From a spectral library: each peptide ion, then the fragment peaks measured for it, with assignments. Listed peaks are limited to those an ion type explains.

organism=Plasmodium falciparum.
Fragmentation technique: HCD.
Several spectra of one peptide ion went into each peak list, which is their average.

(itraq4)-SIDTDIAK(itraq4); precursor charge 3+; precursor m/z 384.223
145.109 24 cleaved tag
199.073 4 internal DT-H2O
204.147 9 a1
217.084 2 internal DT
232.143 36 b1
274.190 2 y1-NH3
291.217 89 y1
317.233 6 a2
327.217 2 b2-H2O
344.245 2 y2-H2O
345.228 16 b2
362.255 100 y2
460.256 36 b3
475.340 7 y3
543.294 12 b4-H2O
561.306 4 b4
658.322 4 b5-H2O
676.333 21 b5
How sure: 0.99

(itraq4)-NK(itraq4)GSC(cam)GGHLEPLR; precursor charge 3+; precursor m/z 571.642
110.071 23 imm. H
145.108 12 cleaved tag
158.093 7 y1-NH3
175.119 55 y1
183.149 8 internal PL-CO
211.144 7 internal PL
223.156 5 internal HL-CO
251.151 6 internal HL
259.152 7 b1
338.205 6 b4²⁺
368.229 20 y3-NH3
382.724 21 y6²⁺
385.256 87 y3
418.221 8 b5²⁺
446.732 11 b6²⁺
475.242 25 b7²⁺
496.288 14 y4-H2O
514.299 55 y4
543.772 77 b8²⁺
565.639 25 precursor-H2O³⁺
565.972 33 precursor-NH3³⁺
600.314 22 b9²⁺
627.383 100 y5
657.394 6 b4-H2O
664.836 37 b10²⁺
713.360 7 b11²⁺
713.863 7 b11²⁺+i
727.888 12 y12²⁺
764.442 13 y6
769.903 5 b12²⁺
770.409 6 b12²⁺+i
821.463 10 y7
878.485 14 y8
892.458 8 b6
921.484 6 a7
949.478 34 b7
How sure: 0.99

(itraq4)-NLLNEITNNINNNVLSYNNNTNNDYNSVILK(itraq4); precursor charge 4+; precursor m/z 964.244
136.075 56 imm. Y
145.113 11 cleaved tag
201.123 12 internal LS
214.118 12 internal NV
215.139 12 internal IT
216.097 19 internal TN
228.133 20 internal LN
229.094 51 internal NN
244.092 14 internal NE
291.216 91 y1
328.160 15 internal NNV
343.135 21 internal NNN
404.301 100 y2
485.325 40 b3
517.385 100 y3
599.366 42 b4
616.450 28 y4
703.489 33 y5
728.410 96 b5
800.505 10 y6-NH3
817.533 40 y6
818.524 17 y6+i
841.495 71 b6
842.489 28 b6+i
924.524 18 b7-H2O
942.535 18 b7
980.588 27 y7
1095.618 10 y8
1153.589 13 b9-NH3
1170.622 24 b9
1283.701 23 b10
1424.735 9 y11
How sure: 0.99